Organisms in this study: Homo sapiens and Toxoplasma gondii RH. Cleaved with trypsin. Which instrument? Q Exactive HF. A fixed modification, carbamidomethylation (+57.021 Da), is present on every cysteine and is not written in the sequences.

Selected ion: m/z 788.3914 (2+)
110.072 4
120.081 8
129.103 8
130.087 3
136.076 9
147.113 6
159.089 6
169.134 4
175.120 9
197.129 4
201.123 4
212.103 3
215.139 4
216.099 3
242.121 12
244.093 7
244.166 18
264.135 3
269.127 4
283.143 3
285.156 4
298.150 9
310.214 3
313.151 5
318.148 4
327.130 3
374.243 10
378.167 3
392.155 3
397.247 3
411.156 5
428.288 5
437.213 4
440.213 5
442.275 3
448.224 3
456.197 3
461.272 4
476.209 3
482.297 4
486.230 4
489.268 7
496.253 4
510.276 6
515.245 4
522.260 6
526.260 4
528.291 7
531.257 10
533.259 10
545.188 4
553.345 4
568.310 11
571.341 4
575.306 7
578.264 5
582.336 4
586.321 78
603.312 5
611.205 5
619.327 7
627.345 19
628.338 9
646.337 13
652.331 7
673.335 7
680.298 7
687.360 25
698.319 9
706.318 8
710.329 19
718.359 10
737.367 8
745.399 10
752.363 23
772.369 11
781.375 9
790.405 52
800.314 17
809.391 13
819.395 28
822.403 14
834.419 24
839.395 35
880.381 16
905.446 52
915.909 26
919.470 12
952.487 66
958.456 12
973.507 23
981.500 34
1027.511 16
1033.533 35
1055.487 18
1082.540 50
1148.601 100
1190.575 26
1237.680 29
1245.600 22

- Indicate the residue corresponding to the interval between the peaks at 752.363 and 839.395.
  Observed difference: 87.032. Matching residue: serine (S). Residue mass: 87.032.

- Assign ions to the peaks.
    147.113 y1 +K
  244.166 y2 +P
  522.260 y4 +YD
  752.363 y6 +MV
  839.395 y7 +S
  952.487 y8 +L
  1148.601 y10 +PV
  244.093 b2 +EN
  129.103 y1-H2O
  130.087 y1-NH3
  603.312 y5-H2O
  1033.533 y9-H2O
  411.156 b4-NH3
  216.099 a2
  313.151 a3
  310.214 internal PVL
  318.148 internal SMV
  378.167 internal VYD
  397.247 internal SPVL
  136.076 immonium Y

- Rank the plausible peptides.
  ENPSPVLSMVYDPK (near certain, 99%)